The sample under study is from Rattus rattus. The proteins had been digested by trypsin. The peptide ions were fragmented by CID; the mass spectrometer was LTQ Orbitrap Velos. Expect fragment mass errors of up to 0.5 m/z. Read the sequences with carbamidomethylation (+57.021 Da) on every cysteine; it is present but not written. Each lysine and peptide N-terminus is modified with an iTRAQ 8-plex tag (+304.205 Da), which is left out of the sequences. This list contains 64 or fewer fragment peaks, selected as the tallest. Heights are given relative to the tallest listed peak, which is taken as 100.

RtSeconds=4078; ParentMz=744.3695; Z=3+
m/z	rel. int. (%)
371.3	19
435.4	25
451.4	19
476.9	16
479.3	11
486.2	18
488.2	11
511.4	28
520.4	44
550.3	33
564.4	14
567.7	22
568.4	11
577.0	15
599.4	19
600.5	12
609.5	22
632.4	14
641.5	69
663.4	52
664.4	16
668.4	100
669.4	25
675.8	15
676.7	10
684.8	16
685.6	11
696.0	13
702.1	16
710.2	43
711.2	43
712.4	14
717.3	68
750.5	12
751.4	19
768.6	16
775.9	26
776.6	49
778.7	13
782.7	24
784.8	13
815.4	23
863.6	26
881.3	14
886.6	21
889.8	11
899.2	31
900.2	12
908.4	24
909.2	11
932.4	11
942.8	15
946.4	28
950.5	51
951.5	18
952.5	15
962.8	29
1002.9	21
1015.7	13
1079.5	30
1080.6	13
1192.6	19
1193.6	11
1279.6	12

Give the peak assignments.
435.4: y3
476.9: b5^2
520.4: b6^2
550.3: y4
577.0: b7^2
641.5: b8^2
663.4: y5
664.4: y5 13C
668.4: b3
669.4: b3 13C
675.8: b9-18^2
684.8: b9^2
775.9: b11-18^2
776.6: y6
782.7: y13^2
815.4: b4
863.6: y7
899.2: b13^2
950.5: y8
951.5: y8 13C
1079.5: y9
1080.6: y9 13C

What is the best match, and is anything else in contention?
TFDM(ox)HSLESSLIDIM(ox)R
ID confidence: very high